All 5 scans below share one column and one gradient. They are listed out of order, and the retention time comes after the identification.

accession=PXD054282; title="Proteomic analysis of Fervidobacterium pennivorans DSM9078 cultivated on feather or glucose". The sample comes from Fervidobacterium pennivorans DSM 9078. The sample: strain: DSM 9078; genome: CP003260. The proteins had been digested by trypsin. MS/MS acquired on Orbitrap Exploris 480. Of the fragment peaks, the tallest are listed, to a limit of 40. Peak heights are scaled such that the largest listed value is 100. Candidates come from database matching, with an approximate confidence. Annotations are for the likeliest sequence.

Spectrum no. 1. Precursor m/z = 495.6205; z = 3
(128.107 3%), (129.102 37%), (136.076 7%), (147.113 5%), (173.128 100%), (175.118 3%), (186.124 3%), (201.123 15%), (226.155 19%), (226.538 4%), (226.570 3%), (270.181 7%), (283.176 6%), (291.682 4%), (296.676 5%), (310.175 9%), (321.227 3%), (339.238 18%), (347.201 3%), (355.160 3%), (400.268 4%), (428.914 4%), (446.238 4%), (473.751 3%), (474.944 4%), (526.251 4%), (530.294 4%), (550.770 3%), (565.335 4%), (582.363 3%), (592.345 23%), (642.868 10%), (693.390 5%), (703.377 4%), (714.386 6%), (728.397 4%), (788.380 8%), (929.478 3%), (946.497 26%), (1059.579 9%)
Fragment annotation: 147.11 is y1 +K, 310.18 is y2 +Y, 592.35 is y5 +PGK, 296.68 is y5++, 946.50 is y8 +PEQ, 473.75 is y8++, 1059.58 is y9 +L, 530.29 is y9++, 642.87 is y11++ +PK, 428.91 is y11+++, 201.12 is b2 +SL, 270.18 is b5++ +PKL, 129.10 is y1-H2O, 703.38 is y6-NH3, 929.48 is y8-NH3, 173.13 is a2, 186.12 is internal-GK, 226.16 is internal-PK, 283.18 is internal-PGK, 339.24 is internal-LPK, 355.16 is internal-PEQ, 446.24 is internal-PGKY, 565.34 is internal-PKLPE, 693.39 is internal-PKLPEQ, 136.08 is immonium Y
Rank 1: SLPKLPEQPGKYK (very high)
Retention time: 33.1 min

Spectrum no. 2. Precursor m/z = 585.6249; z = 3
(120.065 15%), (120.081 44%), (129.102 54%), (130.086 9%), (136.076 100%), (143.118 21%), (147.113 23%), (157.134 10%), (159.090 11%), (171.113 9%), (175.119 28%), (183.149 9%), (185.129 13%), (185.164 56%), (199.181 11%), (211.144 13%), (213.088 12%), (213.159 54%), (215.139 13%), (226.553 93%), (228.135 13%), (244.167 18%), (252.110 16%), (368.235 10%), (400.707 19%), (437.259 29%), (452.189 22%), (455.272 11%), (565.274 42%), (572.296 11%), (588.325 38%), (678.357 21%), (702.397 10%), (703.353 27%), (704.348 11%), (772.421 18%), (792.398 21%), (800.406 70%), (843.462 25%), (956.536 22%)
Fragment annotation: 175.12 is y1 +R, 588.33 is y4 +WQV, 703.35 is y5 +D, 800.41 is y6 +P, 400.71 is y6++, 252.11 is b2 +NH, 452.19 is b4 +AE, 565.27 is b5 +L, 678.36 is b6 +I, 792.40 is b7 +N, 136.08 is immonium Y, 159.09 is immonium W
Rank 1: NHAELINYPDWQVR (very high)
Retention time: 63.4 min

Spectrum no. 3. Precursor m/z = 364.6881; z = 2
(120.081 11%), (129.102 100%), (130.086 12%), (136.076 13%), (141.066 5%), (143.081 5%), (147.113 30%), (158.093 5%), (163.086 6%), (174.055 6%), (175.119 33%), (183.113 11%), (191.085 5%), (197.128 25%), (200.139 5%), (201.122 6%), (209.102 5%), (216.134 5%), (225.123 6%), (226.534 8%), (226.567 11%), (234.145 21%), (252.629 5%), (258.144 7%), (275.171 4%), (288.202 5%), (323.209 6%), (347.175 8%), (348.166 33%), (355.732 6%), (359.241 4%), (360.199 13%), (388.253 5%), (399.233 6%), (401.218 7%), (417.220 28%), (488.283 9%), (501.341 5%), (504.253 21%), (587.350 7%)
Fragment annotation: 175.12 is y1 +R, 360.20 is y3 +GQ, 417.22 is y4 +G, 504.25 is y5 +S, 252.63 is y5++, 225.12 is b2 +[Gln->pyro-Glu]-QL, 158.09 is y1-NH3, 197.13 is a2, 258.14 is internal-LSG
Rank 1: [Gln->pyro-Glu]-QLSGGQR (very high)
Retention time: 21.8 min

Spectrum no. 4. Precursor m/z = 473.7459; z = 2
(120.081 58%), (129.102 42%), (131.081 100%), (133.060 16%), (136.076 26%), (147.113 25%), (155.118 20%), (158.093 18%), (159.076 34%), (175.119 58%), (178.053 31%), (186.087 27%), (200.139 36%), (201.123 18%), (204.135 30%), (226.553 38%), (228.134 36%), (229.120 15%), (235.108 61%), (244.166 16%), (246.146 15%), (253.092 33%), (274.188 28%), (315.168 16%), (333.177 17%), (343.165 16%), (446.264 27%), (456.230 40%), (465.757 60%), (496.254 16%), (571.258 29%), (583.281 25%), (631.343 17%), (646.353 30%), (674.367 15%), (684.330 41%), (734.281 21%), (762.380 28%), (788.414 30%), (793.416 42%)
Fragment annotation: 147.11 is y1 +K, 204.14 is y2 +G, 333.18 is y3 +E, 446.26 is y4 +L, 674.37 is y6 +DI, 788.41 is y7 +N, 159.08 is b2 +SA, 129.10 is y1-H2O, 315.17 is y3-H2O, 131.08 is a2
Rank 1: SANDILEGK (very high)
Retention time: 32.6 min

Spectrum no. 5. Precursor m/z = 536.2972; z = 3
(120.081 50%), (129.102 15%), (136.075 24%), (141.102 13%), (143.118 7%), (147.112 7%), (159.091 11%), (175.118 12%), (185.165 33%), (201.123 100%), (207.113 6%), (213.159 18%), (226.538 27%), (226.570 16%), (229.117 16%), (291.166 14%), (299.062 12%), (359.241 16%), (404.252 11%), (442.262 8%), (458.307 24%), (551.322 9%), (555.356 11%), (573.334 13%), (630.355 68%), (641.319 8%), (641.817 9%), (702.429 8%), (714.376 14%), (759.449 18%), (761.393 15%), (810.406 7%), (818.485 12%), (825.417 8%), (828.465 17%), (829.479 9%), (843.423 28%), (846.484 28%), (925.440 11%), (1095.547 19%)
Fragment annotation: 175.12 is y1 +R, 359.24 is y3 +LA, 458.31 is y4 +V, 573.33 is y5 +D, 630.36 is y6 +G, 761.39 is y7 +M, 555.36 is b5, 702.43 is b6 +F, 759.45 is b7 +G, 846.48 is b8 +S, 120.08 is b2-NH3++, 828.47 is b8-H2O, 818.49 is a8
Rank 1: VRVISFGSMGDVLAR (very high)
Retention time: 73.3 min